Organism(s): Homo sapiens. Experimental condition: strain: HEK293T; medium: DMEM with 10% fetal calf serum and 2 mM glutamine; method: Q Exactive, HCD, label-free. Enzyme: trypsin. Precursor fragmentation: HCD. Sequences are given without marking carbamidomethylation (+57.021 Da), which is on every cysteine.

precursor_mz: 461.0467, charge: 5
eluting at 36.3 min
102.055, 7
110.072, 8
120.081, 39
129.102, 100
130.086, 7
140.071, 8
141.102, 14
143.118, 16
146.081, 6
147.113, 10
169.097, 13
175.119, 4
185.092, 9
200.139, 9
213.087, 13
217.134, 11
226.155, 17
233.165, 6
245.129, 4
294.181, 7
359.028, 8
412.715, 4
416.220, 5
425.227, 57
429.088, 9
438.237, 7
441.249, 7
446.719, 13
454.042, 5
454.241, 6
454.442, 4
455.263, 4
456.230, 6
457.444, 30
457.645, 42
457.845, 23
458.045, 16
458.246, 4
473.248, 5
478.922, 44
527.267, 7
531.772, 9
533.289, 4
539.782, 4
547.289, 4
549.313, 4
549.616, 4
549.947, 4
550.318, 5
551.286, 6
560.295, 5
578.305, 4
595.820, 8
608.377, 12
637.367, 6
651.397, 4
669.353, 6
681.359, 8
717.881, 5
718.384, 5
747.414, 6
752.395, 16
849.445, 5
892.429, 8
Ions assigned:
ion	m/z
a1	102.055
imm H	110.072
imm F	120.081
y1-H2O	129.102
y1-NH3	130.086
y1	147.113
internal-AK	200.139
b2-H2O	213.087
internal-PF-CO	217.134
internal-KP	226.155
internal-PF	245.129
y2	294.181
b8-H2O^2	425.227
internal-PKPD	438.237
y3	441.249
y7^2	446.719
precursor-H2O^5	457.444
precursor-NH3^5	457.645
precursor-NH3^5+i	457.845
precursor-NH3^5+2i	458.045
precursor-NH3^5+3i	458.246
y12^3	478.922
y9^2	531.772
b10-H2O^2	547.289
y14^3	549.616
y14^3+i	549.947
y4-H2O	560.295
y4	578.305
y10^2	595.820
b6-H2O	637.367
y11^2	669.353
y12^2	717.881
y12^2+i	718.384
b8-H2O	849.445
y7	892.429
Call: ETAKPKPDPFKGIGQEHFFK
Match probability: 0.99
Mods: none; Elemental formula: C108H161N27O29; Backbone bonds with an ion: 10 of 19; Taxon: Homo sapiens; Observed mass: 2300.197 Da; Order taken from the database: E1-K6, P7-D8, G12-I13, G14-E16